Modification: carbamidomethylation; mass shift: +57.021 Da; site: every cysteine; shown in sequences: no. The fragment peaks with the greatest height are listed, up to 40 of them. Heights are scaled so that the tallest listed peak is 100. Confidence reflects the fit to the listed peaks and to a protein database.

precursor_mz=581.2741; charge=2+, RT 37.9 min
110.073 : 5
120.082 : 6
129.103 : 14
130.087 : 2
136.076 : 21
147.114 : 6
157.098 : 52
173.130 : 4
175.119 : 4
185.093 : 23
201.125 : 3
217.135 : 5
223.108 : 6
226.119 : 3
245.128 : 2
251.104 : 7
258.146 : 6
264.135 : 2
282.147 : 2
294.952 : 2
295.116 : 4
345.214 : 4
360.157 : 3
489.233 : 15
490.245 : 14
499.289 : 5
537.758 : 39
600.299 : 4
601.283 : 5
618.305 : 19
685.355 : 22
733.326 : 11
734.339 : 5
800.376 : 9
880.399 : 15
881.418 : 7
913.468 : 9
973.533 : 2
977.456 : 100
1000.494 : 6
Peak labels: 175.119 -> y1+; 490.245 -> y4+; 618.305 -> y5+; 733.326 -> y6+; 880.399 -> y7+; 977.456 -> y8+; 489.233 -> y8++; 537.758 -> y9++; 185.093 -> b2+; 282.147 -> b3+; 245.128 -> y2-NH3+; 600.299 -> y5-H2O+; 601.283 -> y5-NH3+; 264.135 -> b3-H2O+; 157.098 -> a2+; 226.119 -> internal QP; 360.157 -> internal PFD; 120.082 -> immonium F
Proposed peptide: SPPFDQPMSR - confident
Precursor mass error: +4.5 ppm | Share of listed intensity explained: 68% | Bonds covered: 7 of 9 | Taxon: Homo sapiens | Precursor neutral mass: 1160.534 Da

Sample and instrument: The biological source of the sample is Homo sapiens. The data were collected using HCD fragmentation.